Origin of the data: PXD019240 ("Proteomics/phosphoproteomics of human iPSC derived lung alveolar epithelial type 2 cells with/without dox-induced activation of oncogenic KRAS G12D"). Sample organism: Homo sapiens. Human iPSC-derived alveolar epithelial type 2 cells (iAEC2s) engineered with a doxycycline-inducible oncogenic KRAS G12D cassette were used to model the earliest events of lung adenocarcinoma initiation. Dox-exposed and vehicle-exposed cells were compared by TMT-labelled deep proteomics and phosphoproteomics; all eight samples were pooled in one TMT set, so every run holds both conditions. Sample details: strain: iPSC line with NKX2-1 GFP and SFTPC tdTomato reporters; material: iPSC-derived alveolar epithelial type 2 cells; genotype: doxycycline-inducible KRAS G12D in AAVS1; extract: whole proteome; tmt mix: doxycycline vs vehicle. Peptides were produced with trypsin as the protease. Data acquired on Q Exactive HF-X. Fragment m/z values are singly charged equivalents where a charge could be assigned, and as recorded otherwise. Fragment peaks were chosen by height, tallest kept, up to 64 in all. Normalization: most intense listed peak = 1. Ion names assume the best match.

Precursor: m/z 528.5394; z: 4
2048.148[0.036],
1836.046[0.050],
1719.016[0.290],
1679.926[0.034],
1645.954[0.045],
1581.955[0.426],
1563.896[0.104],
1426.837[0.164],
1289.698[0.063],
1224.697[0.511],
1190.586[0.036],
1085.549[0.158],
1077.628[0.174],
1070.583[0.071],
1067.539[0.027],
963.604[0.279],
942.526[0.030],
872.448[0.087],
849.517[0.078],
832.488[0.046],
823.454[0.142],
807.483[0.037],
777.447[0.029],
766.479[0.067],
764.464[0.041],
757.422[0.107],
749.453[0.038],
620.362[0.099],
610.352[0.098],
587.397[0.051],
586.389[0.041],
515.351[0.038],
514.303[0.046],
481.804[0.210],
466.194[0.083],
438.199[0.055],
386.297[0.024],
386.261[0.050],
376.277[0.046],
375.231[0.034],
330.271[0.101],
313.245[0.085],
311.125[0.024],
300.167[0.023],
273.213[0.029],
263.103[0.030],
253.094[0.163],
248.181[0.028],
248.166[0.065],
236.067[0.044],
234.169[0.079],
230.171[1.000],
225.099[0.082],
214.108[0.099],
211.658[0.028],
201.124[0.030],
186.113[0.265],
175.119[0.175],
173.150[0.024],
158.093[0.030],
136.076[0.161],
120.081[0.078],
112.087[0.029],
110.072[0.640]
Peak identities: 110.072: imm H; 112.087: imm R-NH3; 120.081: imm F; 136.076: imm Y; 158.093: y_1-NH3; 175.119: y_1; 230.171: whole tag; 375.231: y_4-NH3²⁺; 515.351: y_2-NH3; 586.389: y_3-NH3; 749.453: y_4-NH3; 766.479: y_4; 823.454: b_4; 849.517: y_5-CH4SO; 1067.539: b_6-H2O; 1077.628: y_7-CH4SO; 1085.549: b_6; 1224.697: y_8-CH4SO
Putative IDs:
#1 [TMT6plex]-LDHK[Succinyl]FDLM[Oxidation]YAK[TMT6plex]R (confidence 40%)
#2 none of these (confidence 60%)
Neutral mass: 2110.128 Da